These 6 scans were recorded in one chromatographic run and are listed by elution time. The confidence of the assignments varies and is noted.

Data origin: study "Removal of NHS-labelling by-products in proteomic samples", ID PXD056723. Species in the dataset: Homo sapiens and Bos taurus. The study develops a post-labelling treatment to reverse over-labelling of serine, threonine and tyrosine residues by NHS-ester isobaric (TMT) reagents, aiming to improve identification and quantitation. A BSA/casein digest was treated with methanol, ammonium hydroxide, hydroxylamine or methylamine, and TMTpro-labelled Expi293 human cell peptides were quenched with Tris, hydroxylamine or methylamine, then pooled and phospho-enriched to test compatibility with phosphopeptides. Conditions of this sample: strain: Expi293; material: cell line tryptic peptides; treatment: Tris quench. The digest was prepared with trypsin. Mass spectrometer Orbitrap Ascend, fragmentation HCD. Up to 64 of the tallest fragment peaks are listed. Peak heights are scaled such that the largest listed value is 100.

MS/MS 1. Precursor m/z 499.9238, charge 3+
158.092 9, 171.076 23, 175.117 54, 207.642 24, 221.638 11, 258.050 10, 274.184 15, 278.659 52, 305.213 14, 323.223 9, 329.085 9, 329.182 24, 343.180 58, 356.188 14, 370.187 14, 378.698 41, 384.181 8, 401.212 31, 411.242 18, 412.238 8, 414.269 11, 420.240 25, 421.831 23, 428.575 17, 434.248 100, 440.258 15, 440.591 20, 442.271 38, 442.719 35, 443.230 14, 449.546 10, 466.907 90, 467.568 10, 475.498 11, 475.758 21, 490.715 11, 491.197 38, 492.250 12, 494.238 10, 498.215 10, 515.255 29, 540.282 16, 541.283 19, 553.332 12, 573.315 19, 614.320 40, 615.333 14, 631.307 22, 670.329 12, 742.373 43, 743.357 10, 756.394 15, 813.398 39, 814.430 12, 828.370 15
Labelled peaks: 158.092 -> y1-NH3, 175.117 -> y1, 221.638 -> b1^2, 278.659 -> b2^2, 305.213 -> tag ion, 343.180 -> b3^2, 370.187 -> b4-NH3^2, 378.698 -> b4^2, 384.181 -> y3-NH3, 401.212 -> y3, 414.269 -> a1, 442.271 -> b1, 515.255 -> y4, 540.282 -> b7-H2O^2, 614.320 -> y5, 742.373 -> y6, 756.394 -> b4
Putative peptide: (+304.21)-HNEAQVNPER
Probability correct: 99%
Neutral mass: 1496.750 Da

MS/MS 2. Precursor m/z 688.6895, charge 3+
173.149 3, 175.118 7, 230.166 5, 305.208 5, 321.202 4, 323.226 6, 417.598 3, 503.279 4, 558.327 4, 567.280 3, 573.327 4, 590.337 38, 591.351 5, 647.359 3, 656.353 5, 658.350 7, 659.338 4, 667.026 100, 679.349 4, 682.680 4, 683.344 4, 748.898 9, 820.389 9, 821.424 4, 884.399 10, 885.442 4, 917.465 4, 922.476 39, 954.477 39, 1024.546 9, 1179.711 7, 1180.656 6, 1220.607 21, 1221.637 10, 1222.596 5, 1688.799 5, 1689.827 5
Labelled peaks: 175.118 -> y1, 503.279 -> b2-CH4SO, 567.280 -> b2, 590.337 -> y7^2, 667.026 -> parent-CH4SO^3, 682.680 -> parent-NH3^3, 748.898 -> y10^2, 884.399 -> b5
Putative peptide: (+304.21)-M(+15.99)DSTEPPYSQK(+304.21)R with an M+1 precursor
Probability correct: 30%
Neutral mass: 2063.047 Da (M+1 peak)

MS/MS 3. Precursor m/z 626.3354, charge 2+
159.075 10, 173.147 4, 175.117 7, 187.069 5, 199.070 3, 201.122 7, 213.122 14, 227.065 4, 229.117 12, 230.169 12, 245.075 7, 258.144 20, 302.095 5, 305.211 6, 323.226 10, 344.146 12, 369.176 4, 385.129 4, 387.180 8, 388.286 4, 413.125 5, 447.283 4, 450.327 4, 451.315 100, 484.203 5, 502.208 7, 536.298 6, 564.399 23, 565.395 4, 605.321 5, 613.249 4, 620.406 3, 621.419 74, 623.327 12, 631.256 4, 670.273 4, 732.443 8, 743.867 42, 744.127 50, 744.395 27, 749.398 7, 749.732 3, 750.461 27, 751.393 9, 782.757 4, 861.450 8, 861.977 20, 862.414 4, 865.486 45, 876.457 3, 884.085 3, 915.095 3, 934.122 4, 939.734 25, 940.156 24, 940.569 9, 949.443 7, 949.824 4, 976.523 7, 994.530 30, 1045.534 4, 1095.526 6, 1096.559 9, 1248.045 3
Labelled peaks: 159.075 -> b2, 187.069 -> int. EG, 201.122 -> int. VE-CO, 227.065 -> int. ED-H2O, 229.117 -> int. VE, 245.075 -> int. ED, 258.144 -> b3, 302.095 -> int. DEG, 305.211 -> tag ion, 369.176 -> b4-H2O, 387.180 -> b4, 451.315 -> y1, 484.203 -> b5-H2O, 502.208 -> b5, 564.399 -> y2, 621.419 -> y3, 631.256 -> b6, 732.443 -> y4-H2O, 750.461 -> y4, 865.486 -> y5, 976.523 -> y6-H2O, 994.530 -> y6
Putative peptide: SAVEDEGLK(+304.21)
Probability correct: 99%
Neutral mass: 1250.656 Da

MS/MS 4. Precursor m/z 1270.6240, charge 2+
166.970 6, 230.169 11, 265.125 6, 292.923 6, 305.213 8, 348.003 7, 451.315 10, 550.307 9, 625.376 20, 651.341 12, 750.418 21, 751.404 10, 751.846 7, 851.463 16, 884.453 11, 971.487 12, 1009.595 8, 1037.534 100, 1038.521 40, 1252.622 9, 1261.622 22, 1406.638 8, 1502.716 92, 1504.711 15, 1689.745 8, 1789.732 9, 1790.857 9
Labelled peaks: 305.213 -> tag ion, 451.315 -> y1, 550.307 -> b3, 625.376 -> y3, 750.418 -> b5, 751.846 -> y12^2, 851.463 -> b6, 884.453 -> y6, 971.487 -> y7, 1037.534 -> b8, 1261.622 -> parent-NH3^2, 1502.716 -> y12
Putative peptide: (+304.21)-SSATVTGEPPSYSSGSDSSK(+304.21) with an M+1 precursor
Probability correct: 90%
Neutral mass: 2539.233 Da (M+1 peak)

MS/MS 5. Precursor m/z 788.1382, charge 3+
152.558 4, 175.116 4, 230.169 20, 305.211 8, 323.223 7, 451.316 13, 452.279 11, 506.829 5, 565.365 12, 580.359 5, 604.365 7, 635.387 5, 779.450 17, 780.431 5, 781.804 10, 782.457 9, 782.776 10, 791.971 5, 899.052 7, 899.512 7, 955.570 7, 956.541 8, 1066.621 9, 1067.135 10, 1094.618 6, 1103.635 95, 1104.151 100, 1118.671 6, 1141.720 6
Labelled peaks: 305.211 -> tag ion, 451.316 -> y1, 452.279 -> b1, 506.829 -> y3^2, 565.365 -> b2, 580.359 -> y2, 635.387 -> y5^2, 779.450 -> b4, 781.804 -> parent-H2O^3, 791.971 -> y8^2, 955.570 -> y11^2, 1141.720 -> y4
Putative peptide: (+304.21)-FIVDLTVQEK(+304.21)EK(+304.21) with an M+1 precursor
Probability correct: 99%
Neutral mass: 2361.393 Da (M+1 peak)

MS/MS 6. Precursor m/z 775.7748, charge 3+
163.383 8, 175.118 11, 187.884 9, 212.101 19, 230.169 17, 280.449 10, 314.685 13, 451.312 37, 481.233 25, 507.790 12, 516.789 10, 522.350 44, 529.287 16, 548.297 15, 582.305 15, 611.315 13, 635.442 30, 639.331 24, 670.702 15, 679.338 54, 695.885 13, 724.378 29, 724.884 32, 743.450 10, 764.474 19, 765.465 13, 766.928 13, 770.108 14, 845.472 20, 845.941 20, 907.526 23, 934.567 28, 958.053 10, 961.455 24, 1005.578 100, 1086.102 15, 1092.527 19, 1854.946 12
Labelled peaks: 314.685 -> b3^2, 451.312 -> y1, 507.790 -> b7-H2O^2, 516.789 -> b7^2, 522.350 -> y2, 582.305 -> b8^2, 635.442 -> y3, 639.331 -> b10^2, 695.885 -> b11^2, 724.378 -> b12^2, 724.884 -> b12^2 M+1, 764.474 -> y4, 766.928 -> y13-NH3^2, 934.567 -> y6, 958.053 -> y16-H2O^2
Putative peptide: (+304.21)-SHVFLSGMGGLGLEIAK(+304.21) with an M+1 precursor
Probability correct: 99%
Neutral mass: 2324.303 Da (M+1 peak)